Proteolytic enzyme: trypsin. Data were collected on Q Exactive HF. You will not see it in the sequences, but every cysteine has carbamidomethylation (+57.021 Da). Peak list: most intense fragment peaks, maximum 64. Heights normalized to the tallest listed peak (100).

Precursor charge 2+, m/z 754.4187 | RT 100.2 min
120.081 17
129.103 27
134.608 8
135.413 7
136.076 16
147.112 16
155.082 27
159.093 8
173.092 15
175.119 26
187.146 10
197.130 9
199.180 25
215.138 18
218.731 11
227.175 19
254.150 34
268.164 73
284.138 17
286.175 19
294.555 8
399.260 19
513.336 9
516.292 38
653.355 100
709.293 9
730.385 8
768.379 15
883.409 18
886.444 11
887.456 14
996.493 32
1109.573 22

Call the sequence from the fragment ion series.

With a charge of 2+, the precursor at m/z 754.4187 amounts to 1506.823 Da as a neutral molecule.

y ions in order from the C-terminus, measured from water plus a proton (19.018):
y1 175.119: +156.101 = R
y? 516.292: +341.173 = a stretch of undetermined residues
y? 653.355: +137.063 = H
y? 768.379: +115.024 = D
y? 883.409: +115.030 = D
y? 996.493: +113.084 = L/I
y? 1109.573: +113.080 = L/I
From the last y ion to the intact peptide (MH+): 398.26 = a stretch of undetermined residues

The b series is read from the N-terminus and starts from a proton (1.007):
b2 173.092: +172.085 = a mass that would fit A + T
b3 286.175: +113.083 = L/I
b4 399.260: +113.085 = L/I

Partial sequence: <172.085>LLLLDDH<341.173>R. Read L as L or I.

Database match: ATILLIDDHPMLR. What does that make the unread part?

172.085 Da is AT, whose residues add up to 172.085.
341.173 Da is PML, whose residues add up to 341.177.
Its calculated mass is 1506.823 Da, and the precursor gives 1506.823.

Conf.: secure, 99%
Matched peaks: 155.082 b2-H2O, 173.092 b2, 175.119 y1, 187.146 internal-TI-CO, 197.130 internal-TI-H2O, 199.180 internal-IL-CO, 215.138 internal-TI, 227.175 internal-IL, 268.164 b3-H2O, 286.175 b3, 399.260 b4, 516.292 y4, 653.355 y5, 768.379 y6, 883.409 y7, 996.493 y8, 1109.573 y9